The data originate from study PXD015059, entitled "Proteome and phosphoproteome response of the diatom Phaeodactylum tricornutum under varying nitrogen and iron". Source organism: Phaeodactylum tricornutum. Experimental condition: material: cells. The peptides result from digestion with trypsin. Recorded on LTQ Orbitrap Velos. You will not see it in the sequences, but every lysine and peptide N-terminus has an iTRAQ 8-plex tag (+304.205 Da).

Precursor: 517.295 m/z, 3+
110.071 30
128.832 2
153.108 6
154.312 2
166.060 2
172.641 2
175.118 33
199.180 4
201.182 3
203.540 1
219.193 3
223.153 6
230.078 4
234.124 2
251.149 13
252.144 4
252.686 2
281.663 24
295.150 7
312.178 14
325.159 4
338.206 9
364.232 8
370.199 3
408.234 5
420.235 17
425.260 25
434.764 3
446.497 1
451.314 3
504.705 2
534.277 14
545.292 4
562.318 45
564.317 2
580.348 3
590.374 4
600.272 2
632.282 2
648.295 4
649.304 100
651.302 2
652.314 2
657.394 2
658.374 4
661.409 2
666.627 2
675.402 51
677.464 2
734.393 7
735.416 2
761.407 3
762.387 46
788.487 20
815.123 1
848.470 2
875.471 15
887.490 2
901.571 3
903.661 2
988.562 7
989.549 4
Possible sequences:
1. DNDLILHLHR (99%)
Modified residues: only the fixed ones | Formula: C61[13C]7H112N21[15N]O19 | Bonds covered: 9 of 9 | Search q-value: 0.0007 | From protein: Ribulose bisphosphate carboxylase large chain (rbcL, Q9TK52) | Position in protein: 289-298 | Organism: Phaeodactylum tricornutum
Peak labels:
110.071: H immonium
175.118: y1+
223.153: LH-CO internal
230.078: ND internal
251.149: LH internal
281.663: y4++
295.150: y2-NH3+
312.178: y2+
338.206: y5++
364.232: ILH internal
408.234: y3-NH3+
420.235: b1+
425.260: y3+
534.277: b2+
545.292: y4-NH3+
562.318: y4+
632.282: b3-NH3+
649.304: b3+
658.374: y5-NH3+
675.402: y5+
734.393: a4+
762.387: b4+
788.487: y6+
875.471: b5+
901.571: y7+
988.562: b6+